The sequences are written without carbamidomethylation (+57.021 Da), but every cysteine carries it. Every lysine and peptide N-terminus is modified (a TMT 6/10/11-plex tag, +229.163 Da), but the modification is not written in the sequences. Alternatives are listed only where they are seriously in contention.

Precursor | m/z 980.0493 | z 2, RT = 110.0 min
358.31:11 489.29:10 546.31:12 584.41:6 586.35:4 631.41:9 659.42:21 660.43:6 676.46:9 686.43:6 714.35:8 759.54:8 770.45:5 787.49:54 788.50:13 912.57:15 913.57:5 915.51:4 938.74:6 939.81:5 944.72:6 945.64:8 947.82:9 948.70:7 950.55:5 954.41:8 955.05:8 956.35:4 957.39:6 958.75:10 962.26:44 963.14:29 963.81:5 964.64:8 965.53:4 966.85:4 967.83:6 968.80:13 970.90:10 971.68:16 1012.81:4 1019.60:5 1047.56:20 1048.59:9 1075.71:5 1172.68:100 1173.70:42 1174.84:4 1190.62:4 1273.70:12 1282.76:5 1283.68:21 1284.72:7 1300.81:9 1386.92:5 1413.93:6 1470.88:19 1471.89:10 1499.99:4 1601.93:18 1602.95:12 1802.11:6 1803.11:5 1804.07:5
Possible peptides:
- QMGLQPYPEILVVSR 99%
Modifications: only the fixed ones; Calculated mass: 1958.0862 Da; Precursor mass error: -1.1 ppm; Intensity explained: 65%; Backbone bonds with an ion: 10 of 14; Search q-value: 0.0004; From protein: Receptor-interacting serine/threonine-protein kinase 2 (RIPK2, O43353); Location: 514-528; Protein's organism: Homo sapiens; Precursor neutral mass: 1958.084 Da; Order not fixed by the main ion series: P8-E9, V12-R15
What each peak is:
358.31 11 b1
489.29 10 b2
546.31 12 b3
584.41 6 ?
586.35 4 ?
631.41 9 a4
659.42 21 b4
660.43 6 b4 M+1
676.46 9 ?
686.43 6 y6
714.35 8 ?
759.54 8 a5
770.45 5 b5-NH3
787.49 54 b5
788.50 13 b5 M+1
912.57 15 y8
913.57 5 y8 M+1
915.51 4 ?
938.74 6 ?
939.81 5 ?
944.72 6 ?
945.64 8 ?
947.82 9 ?
948.70 7 ?
950.55 5 ?
954.41 8 ?
955.05 8 ?
956.35 4 ?
957.39 6 ?
958.75 10 ?
962.26 44 ?
963.14 29 ?
963.81 5 ?
964.64 8 ?
965.53 4 ?
966.85 4 ?
967.83 6 ?
968.80 13 ?
970.90 10 parent-H2O++
971.68 16 ?
1012.81 4 ?
1019.60 5 a7
1047.56 20 b7
1048.59 9 b7 M+1
1075.71 5 y9
1172.68 100 y10
1173.70 42 y10 M+1
1174.84 4 ?
1190.62 4 ?
1273.70 12 b9
1282.76 5 y11-H2O
1283.68 21 y11-NH3
1284.72 7 y11-NH3 M+1
1300.81 9 y11
1386.92 5 b10
1413.93 6 y12
1470.88 19 y13
1471.89 10 y13 M+1
1499.99 4 b11
1601.93 18 y14
1602.95 12 y14 M+1
1802.11 6 ?
1803.11 5 ?
1804.07 5 ?

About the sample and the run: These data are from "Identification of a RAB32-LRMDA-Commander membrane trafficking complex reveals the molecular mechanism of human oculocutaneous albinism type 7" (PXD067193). Organism: Homo sapiens. Conditions of this sample: material: GFP-trap pulldown from cultured cells; treatment: GFP-trap pull-down; method: TMT 10plex, high-pH fractionated, SPS-MS3, Proteome Discoverer result file. Proteolysis was carried out with trypsin. Ions fragmented via CID. Fragment tolerance: 0.5 m/z.